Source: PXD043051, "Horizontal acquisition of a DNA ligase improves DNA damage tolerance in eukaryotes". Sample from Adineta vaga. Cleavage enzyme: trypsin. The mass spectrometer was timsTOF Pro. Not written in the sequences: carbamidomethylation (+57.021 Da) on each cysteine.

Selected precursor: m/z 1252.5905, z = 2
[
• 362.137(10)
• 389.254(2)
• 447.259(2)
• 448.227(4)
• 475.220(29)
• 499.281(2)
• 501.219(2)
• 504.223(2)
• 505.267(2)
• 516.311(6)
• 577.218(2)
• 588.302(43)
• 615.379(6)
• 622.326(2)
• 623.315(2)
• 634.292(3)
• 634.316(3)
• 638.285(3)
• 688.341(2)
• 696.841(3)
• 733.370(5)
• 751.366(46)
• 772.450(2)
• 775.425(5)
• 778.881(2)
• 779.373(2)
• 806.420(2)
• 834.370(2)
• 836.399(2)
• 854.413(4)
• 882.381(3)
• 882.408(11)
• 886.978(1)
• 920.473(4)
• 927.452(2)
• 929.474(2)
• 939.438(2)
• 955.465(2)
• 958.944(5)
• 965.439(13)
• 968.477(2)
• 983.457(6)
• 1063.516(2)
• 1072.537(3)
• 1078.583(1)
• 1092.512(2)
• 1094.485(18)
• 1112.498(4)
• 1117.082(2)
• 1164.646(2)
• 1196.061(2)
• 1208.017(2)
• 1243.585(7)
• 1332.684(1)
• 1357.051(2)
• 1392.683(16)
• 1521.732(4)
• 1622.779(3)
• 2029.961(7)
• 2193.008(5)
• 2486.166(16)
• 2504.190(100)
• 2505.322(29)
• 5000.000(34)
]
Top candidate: GFEIIYM(ox)IEPIDEYCVQQLK (90%)
Mods: oxidation on M7
Molecular formula: C114H174N24O35S2
Mass error: -14.0 ppm
Matched intensity: 32%
Bonds covered: 5 of 19
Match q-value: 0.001
From protein: Histidine kinase/HSP90-like ATPase domain-containing protein (EDS130_LOCUS21996, A0A814RZ66)
Residues: 504-523
Measured neutral mass: 2503.166 Da
Order not shown by the fragments: G1-I8, P10-Y14, Q17-K20
Peak assignments:
[
• 362.137(10) unknown
• 389.254(2) unknown
• 447.259(2) unknown
• 448.227(4) unknown
• 475.220(29) unknown
• 499.281(2) y(4)-NH3
• 501.219(2) unknown
• 504.223(2) unknown
• 505.267(2) unknown
• 516.311(6) y(4)
• 577.218(2) unknown
• 588.302(43) unknown
• 615.379(6) y(5)
• 622.326(2) unknown
• 623.315(2) unknown
• 634.292(3) unknown
• 634.316(3) unknown
• 638.285(3) unknown
• 688.341(2) y(11)-NH3 2+
• 696.841(3) y(11) 2+
• 733.370(5) unknown
• 751.366(46) unknown
• 772.450(2) unknown
• 775.425(5) y(6)
• 778.881(2) unknown
• 779.373(2) unknown
• 806.420(2) unknown
• 834.370(2) unknown
• 836.399(2) unknown
• 854.413(4) unknown
• 882.381(3) unknown
• 882.408(11) y(14)-H2O 2+
• 886.978(1) unknown
• 920.473(4) unknown
• 927.452(2) unknown
• 929.474(2) unknown
• 939.438(2) unknown
• 955.465(2) unknown
• 958.944(5) unknown
• 965.439(13) unknown
• 968.477(2) unknown
• 983.457(6) unknown
• 1063.516(2) unknown
• 1072.537(3) unknown
• 1078.583(1) unknown
• 1092.512(2) unknown
• 1094.485(18) unknown
• 1112.498(4) unknown
• 1117.082(2) unknown
• 1164.646(2) unknown
• 1196.061(2) unknown
• 1208.017(2) unknown
• 1243.585(7) p-H2O 2+
• 1332.684(1) unknown
• 1357.051(2) unknown
• 1392.683(16) y(11)
• 1521.732(4) y(12)
• 1622.779(3) unknown
• 2029.961(7) unknown
• 2193.008(5) unknown
• 2486.166(16) unknown
• 2504.190(100) p
• 2505.322(29) unknown
• 5000.000(34) unknown
]